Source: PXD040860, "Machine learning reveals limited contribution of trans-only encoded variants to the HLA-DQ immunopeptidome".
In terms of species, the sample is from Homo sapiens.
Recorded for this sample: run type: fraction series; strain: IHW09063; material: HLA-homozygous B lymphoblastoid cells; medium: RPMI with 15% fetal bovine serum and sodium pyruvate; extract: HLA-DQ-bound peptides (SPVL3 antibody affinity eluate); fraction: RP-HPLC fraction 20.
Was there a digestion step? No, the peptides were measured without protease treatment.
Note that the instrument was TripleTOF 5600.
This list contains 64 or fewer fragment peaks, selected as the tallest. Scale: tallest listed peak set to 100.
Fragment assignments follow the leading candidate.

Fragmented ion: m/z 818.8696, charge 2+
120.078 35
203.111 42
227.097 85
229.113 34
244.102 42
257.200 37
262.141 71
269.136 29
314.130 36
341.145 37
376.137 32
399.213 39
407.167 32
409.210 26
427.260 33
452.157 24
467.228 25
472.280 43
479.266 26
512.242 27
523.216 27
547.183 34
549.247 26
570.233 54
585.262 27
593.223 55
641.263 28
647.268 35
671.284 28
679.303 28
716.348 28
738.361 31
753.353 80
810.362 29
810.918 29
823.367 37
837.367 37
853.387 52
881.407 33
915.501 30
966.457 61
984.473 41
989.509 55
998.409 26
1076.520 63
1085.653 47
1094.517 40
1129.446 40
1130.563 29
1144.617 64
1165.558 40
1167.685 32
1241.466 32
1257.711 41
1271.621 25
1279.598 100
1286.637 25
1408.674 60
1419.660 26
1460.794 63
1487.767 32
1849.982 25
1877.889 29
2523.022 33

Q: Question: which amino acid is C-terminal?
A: Lysine [K].

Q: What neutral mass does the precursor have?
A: The neutral mass is 1635.725 Da, from (m/z − 1.00728) × 2.

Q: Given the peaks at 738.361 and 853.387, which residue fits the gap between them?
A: The difference is 115.026, which corresponds to aspartate (D), residue mass 115.027.

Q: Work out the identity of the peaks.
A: y2 at 262.141; y3 at 409.210; y6 at 738.361; y7 at 853.387; y8 at 966.457; y9 at 1094.517; y10 at 1165.558; y11 at 1279.598; y12 at 1408.674; y13 2+ at 753.353; b2 at 229.113; b6 at 671.284; b10 at 1129.446; y9-H2O at 1076.520; b8-H2O at 881.407; p-NH3 2+ at 810.362; PEN internal at 341.145; imm. F at 120.078

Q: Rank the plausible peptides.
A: MPENAQIDDDVFDK
Confidence: 99%
Next best: none

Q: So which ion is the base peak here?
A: Assignment for m/z 1279.598: y11, i.e. the last 11 residues (NAQIDDDVFDK), charge 1+.

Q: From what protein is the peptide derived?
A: Condensin complex subunit 3 (NCAPG, Q9BPX3), residues 129 to 142.

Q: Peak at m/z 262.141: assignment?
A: The m/z 262.141 peak is y2, meaning the last 2 residues (DK), charge 1+.

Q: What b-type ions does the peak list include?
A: b2, b6 and b10.